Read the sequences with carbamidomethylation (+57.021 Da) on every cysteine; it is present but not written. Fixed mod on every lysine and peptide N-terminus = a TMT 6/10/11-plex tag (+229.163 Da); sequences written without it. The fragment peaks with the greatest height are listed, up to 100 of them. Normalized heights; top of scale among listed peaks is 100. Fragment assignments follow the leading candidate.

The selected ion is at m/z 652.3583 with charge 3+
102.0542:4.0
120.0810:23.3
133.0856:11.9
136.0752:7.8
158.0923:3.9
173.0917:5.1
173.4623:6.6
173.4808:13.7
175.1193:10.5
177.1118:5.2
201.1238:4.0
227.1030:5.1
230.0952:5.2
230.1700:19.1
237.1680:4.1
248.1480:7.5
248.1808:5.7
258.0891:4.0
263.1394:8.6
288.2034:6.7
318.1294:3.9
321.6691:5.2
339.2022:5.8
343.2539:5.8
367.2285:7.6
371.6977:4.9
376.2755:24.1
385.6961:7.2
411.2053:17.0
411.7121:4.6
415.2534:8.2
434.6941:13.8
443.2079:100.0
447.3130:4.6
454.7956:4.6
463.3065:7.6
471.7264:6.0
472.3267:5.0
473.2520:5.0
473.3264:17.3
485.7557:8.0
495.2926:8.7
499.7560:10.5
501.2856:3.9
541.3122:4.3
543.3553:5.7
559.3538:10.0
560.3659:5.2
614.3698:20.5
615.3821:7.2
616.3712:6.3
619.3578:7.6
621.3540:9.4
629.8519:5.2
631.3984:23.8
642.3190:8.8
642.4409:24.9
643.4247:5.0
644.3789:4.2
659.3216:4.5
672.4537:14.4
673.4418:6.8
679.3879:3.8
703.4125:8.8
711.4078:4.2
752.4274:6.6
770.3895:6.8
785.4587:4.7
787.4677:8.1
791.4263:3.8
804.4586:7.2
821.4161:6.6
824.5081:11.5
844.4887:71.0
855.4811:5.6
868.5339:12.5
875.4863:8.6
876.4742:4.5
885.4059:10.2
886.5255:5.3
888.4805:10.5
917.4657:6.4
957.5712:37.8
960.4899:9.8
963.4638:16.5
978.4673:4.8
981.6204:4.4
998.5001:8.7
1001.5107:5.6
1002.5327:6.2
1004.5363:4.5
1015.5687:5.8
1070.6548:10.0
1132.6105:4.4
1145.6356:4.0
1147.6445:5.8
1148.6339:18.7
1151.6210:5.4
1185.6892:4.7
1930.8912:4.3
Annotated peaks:
175.1193 → y1
472.3267 → y4
559.3538 → y5
787.4677 → y7
844.4887 → y8
957.5712 → y9
1070.6548 → y10
1185.6892 → y11
367.2285 → b1
495.2926 → b2
248.1480 → b2^2
642.3190 → b3
321.6691 → b3^2
770.3895 → b4
385.6961 → b4^2
885.4059 → b5
443.2079 → b5^2
998.5001 → b6
499.7560 → b6^2
158.0923 → y1-NH3
821.4161 → b5-CH4SO
434.6941 → b5-NH3^2
230.1700 → whole tag
Leading candidate: HQM[+15.9949]QDLIGDLSLLAR
Conf.: confident, 99%
Modified residues: oxidation on M3 | Calculated monoisotopic mass: 1954.0509 Da | Mass error: +1.1 ppm | Bond coverage: 11 of 14 | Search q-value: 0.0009 | Source protein: UDP-3-O-acyl-N-acetylglucosamine deacetylase (CHLRE_16g653350v5, A0A2K3CSZ9) | Protein positions: 471-485 | Protein's organism: Chlamydomonas reinhardtii | Measured neutral mass: 1954.053 Da | Residues the ladder does not order: D9-L10, L12-A14

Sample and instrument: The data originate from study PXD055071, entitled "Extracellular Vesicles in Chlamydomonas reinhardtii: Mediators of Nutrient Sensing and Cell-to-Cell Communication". The sample analysed here came from Chlamydomonas reinhardtii. Experimental condition: material: extracellular vesicles from culture medium. The enzyme used for digestion was trypsin. Instrument used: Orbitrap Fusion. Fragmentation used: HCD.